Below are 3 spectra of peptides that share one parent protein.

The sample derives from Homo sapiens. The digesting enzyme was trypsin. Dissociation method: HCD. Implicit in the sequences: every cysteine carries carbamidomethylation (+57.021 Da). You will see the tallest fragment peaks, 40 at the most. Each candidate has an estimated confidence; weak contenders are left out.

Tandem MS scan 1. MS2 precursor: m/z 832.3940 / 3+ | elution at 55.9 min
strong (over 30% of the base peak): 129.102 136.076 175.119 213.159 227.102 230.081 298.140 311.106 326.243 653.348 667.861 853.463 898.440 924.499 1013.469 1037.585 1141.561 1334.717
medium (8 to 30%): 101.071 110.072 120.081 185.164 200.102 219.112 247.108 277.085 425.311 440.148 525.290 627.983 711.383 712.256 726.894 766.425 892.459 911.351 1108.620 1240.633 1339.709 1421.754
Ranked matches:
#1 YM[+15.9949]ESNAAQYSPEALASIQNHVR (99%)
Peak assignments: 101.071 [imm. Q], 110.072 [imm. H], 136.076 [imm. Y], 175.119 [y1], 200.102 [int(AQ)], 227.102 [int(PE)], 247.108 [b2-CH4SO], 277.085 [int(M[+15.9949]E)], 298.140 [int(PEA)], 311.106 [b2], 440.148 [b3], 525.290 [y4], 653.348 [y5], 667.861 [y12^2], 711.383 [y13^2], 712.256 [b6], 766.425 [y6], 853.463 [y7], 892.459 [y16^2], 911.351 [b8], 924.499 [y8], 1037.585 [y9], 1108.620 [y10], 1334.717 [y12], 1421.754 [y13]
Probably mixed in: VIIVVKDGPGFYTTR (2+, m/z 832.97): 213.159 [b2], 326.243 [b3], 425.311 [b4], 898.440 [y8], 1013.469 [y9], 1141.561 [y10], 1240.633 [y11]

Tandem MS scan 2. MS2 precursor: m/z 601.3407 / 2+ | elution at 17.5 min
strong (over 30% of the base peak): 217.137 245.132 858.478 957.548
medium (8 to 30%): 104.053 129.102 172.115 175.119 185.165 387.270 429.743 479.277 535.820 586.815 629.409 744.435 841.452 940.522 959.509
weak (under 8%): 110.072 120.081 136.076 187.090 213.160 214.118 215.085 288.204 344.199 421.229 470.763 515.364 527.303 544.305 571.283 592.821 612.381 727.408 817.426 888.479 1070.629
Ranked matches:
#1 MLVNDNKVLR (99%)
Peak assignments: 104.053 [imm. M], 175.119 [y1], 185.165 [int(LV-CO)], 213.160 [int(LV)], 214.118 [int(VN)], 217.137 [a2], 245.132 [b2], 288.204 [y2], 344.199 [b3], 387.270 [y3], 421.229 [y7-NH3^2], 429.743 [y7^2], 470.763 [y8-NH3^2], 479.277 [y8^2], 515.364 [y4], 527.303 [y9-NH3^2], 535.820 [y9^2], 592.821 [precursor-NH3^2], 612.381 [y5-NH3], 629.409 [y5], 727.408 [y6-NH3], 744.435 [y6], 841.452 [y7-NH3], 858.478 [y7], 940.522 [y8-NH3], 957.548 [y8], 1070.629 [y9]

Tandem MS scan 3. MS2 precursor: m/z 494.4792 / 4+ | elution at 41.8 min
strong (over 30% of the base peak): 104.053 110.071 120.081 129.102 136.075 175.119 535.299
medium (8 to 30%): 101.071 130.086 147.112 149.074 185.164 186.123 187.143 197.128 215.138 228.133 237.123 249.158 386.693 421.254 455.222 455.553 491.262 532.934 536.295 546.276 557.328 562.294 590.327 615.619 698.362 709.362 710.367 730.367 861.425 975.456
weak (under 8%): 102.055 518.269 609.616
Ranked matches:
#1 MCSHGEGKINYYNFVR (99%)
Peak assignments: 102.055 [imm. E], 104.053 [imm. M], 110.071 [imm. H], 120.081 [imm. F], 136.075 [imm. Y], 175.119 [y1], 186.123 [int(GK)], 228.133 [int(IN)], 421.254 [y3], 518.269 [y4-NH3], 532.934 [y13^3], 535.299 [y4], 698.362 [y5], 730.367 [y12^2], 861.425 [y6]

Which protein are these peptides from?
EF-hand domain-containing protein 1 (EFHC1, Q5JVL4).

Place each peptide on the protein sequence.
MLVNDNKVLR (412-421), YMESNAAQYSPEALASIQNHVR (515-536), MCSHGEGKINYYNFVR (621-636).

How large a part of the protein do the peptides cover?
They cover 48 of 640 residues (8%).